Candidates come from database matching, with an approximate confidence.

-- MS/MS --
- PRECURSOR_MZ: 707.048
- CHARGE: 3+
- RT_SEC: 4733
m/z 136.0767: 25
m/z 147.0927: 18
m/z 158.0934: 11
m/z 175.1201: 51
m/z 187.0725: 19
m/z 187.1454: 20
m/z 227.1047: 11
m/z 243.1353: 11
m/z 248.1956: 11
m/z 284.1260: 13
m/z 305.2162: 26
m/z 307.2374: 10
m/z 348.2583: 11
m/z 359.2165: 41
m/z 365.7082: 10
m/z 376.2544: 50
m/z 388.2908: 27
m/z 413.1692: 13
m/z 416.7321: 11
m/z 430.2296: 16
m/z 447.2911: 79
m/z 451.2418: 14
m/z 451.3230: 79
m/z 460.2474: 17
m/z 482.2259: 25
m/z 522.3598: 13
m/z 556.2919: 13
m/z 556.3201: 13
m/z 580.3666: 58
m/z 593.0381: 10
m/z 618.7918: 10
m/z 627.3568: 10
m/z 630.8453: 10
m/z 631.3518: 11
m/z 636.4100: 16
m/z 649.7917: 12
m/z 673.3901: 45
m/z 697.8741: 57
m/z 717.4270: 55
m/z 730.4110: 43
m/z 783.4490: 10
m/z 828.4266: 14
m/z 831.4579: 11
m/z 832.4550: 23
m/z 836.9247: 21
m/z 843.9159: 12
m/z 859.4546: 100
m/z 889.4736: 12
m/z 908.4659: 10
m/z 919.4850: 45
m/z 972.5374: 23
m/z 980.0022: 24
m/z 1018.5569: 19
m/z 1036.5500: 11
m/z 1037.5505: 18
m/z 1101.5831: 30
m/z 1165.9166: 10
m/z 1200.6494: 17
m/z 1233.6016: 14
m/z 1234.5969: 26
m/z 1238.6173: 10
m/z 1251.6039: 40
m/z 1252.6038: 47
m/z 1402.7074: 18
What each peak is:
y1: 451.3230
y2: 580.3666
y3: 717.4270
y3^2+: 359.2165
y4: 832.4550
y4^2+: 416.7321
y5: 919.4850
y5^2+: 460.2474
y6: 1018.5569
y8^2+: 630.8453
y12^2+: 836.9247
b1: 376.2544
b2: 447.2911
b4: 673.3901
b5: 730.4110
b6: 859.4546
b7: 972.5374
b8: 1101.5831
b9: 1200.6494
b11: 1402.7074
y5-H2O^2+: 451.2418
a1: 348.2583
a6: 831.4579
int EG: 187.0725
int PE: 227.1047
int EL: 243.1353
int PEG: 284.1260
int PEGE: 413.1692
intact tag: 305.2162
y8^2+ iso1: 631.3518
Match: [+304.2071]-AAPEGELEVSDHEK[+304.2071]
Reliability: 0.99
Modified residues: a TMTpro tag on the N-terminus and a TMTpro tag on K14
Molecular formula: C79[13C]14H149N19[15N]4O32
Theoretical neutral mass: 2118.1090 Da
Backbone bonds with an ion: 12 of 13
Protein match: Coiled-coil domain-containing protein 40 (Ccdc40, Q8BI79)
Species: Mus musculus
Measured neutral mass: 2118.122 Da

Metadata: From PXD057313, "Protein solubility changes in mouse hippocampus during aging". Biological source: Mus musculus. Sample conditions: run type: fraction series; material: hippocampus; fraction: 20. Proteins were digested with trypsin. Precursors were fragmented using HCD; instrument: Orbitrap Exploris 480.